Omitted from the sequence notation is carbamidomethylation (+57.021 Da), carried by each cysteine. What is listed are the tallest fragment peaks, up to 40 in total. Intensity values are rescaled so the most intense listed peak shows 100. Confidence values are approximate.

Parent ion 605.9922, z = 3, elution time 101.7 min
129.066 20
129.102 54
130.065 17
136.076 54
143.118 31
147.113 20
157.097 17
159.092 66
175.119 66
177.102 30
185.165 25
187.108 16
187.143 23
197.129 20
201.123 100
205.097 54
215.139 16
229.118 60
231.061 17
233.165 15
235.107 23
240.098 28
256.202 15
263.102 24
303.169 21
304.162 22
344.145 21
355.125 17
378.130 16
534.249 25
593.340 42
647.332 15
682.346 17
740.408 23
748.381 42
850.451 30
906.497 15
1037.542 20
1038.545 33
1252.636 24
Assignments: 175.119 y_1 +R | 304.162 y_2 +E | 534.249 y_4 +TE | 647.332 y_5 +L | 748.381 y_6 +T | 593.340 b_5-H2O | 159.092 W immonium
Best hit: QLQQLSAWLTLTEER (strong)
Elemental formula: C80H130N22O26
Monoisotopic mass: 1814.9527 Da
Precursor mass error: +1.2 ppm
Explained intensity: 23%
Source protein: Utrophin (UTRN, P46939)
Residues: 426-440
Protein's organism: Homo sapiens
Measured neutral mass: 1814.955 Da

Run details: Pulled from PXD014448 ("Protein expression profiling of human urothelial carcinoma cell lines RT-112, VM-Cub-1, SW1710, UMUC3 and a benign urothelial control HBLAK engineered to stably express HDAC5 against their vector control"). Sample species: Homo sapiens. The enzyme used for digestion was trypsin. The instrument was Q Exactive, and the fragmentation method was HCD.